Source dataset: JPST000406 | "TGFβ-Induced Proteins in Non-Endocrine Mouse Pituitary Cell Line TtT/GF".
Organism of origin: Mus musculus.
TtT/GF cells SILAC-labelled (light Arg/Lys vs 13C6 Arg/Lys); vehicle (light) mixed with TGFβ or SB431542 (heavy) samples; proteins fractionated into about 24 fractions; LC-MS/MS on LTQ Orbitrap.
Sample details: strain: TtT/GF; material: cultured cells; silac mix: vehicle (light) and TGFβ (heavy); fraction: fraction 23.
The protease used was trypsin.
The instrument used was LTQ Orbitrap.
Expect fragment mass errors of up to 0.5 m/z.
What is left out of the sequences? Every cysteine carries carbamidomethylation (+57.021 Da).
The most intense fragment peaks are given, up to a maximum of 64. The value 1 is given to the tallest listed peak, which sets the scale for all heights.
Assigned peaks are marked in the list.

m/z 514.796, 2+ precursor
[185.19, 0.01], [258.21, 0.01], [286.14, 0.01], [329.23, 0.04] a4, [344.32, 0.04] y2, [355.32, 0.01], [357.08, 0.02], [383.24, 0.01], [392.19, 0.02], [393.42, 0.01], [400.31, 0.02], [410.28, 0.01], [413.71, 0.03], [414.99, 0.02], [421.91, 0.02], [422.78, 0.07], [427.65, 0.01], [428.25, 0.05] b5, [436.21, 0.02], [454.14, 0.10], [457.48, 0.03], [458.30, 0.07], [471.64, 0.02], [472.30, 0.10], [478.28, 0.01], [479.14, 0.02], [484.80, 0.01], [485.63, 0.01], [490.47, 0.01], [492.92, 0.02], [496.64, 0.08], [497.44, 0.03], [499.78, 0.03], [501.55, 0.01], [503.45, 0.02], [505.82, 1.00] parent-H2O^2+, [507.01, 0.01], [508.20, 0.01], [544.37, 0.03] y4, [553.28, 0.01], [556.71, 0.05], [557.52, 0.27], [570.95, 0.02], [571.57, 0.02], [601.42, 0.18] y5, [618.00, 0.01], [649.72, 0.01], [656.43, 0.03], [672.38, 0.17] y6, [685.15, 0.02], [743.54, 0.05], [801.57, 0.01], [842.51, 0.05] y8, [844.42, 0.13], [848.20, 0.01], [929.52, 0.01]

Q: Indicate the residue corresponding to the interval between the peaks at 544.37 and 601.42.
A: Measured gap 57.05 versus residue mass 57.02: a match to glycine (G).

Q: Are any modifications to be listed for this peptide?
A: Yes. Modification(s): a heavy SILAC label on R10.

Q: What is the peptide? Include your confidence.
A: {"VSGLAGSIYR(+6.02)": "secure, 99%"}

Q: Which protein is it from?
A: C-Jun-amino-terminal kinase-interacting protein 3 (Mapk8ip3, Q9ESN9), residues 29 to 38; it is shared, with other genes numbering 1.

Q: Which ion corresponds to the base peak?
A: Ion parent-H2O^2+ is the peak at m/z 505.82: the whole peptide after loss of water.

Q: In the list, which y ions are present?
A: y2, y4, y5, y6 and y8.